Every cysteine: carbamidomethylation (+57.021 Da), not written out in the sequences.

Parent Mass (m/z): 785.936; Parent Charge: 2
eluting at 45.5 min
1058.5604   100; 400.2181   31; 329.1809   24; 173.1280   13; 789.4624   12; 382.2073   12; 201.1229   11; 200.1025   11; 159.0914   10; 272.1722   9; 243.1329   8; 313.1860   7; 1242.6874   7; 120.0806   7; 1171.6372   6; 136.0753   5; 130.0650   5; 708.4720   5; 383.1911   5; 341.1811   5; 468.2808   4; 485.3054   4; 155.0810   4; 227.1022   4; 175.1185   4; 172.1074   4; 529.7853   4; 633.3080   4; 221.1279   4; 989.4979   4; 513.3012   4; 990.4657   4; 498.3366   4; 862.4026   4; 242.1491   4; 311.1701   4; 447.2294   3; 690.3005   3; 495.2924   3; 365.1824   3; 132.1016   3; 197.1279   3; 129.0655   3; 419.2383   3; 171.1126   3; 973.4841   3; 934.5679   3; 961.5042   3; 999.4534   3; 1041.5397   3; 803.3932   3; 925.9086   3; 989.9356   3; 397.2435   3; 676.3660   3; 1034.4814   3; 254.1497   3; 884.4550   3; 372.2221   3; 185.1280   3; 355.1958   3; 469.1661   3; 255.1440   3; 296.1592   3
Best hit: SLQALPGDLSGLFPR (prob. 99%)
Formula: C71H115N19O21
Backbone bonds with an ion: 10 of 14
Species: Homo sapiens
Order not fixed by the main ion series: S1-L2, G7-D8, S10-L12
Marked peaks: {"120.0806": "F immonium", "155.0810": "internal PG", "171.1126": "internal GL", "172.1074": "internal QA-CO", "173.1280": "a2", "175.1185": "y1", "185.1280": "internal AL", "200.1025": "internal QA", "201.1229": "b2", "242.1491": "internal LQ", "255.1440": "y2-NH3", "272.1722": "y2", "311.1701": "b3-H2O", "313.1860": "internal LQA", "329.1809": "b3", "372.2221": "a4", "382.2073": "b4-H2O", "383.1911": "b4-NH3", "400.2181": "b4", "419.2383": "y3", "485.3054": "a5", "495.2924": "b5-H2O", "513.3012": "b5", "529.7853": "y10++", "676.3660": "y6", "789.4624": "y7", "961.5042": "y9", "1041.5397": "y10-NH3", "1058.5604": "y10", "1171.6372": "y11", "1242.6874": "y12"}

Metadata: Sample origin: Homo sapiens. Recorded for this sample: material: urine; clinical group: healthy; extract: protein fraction (ultrafiltration retentate, digested); fraction: fraction 3-5; method: LC-MS/MS, Q Exactive. Fragmentation by HCD.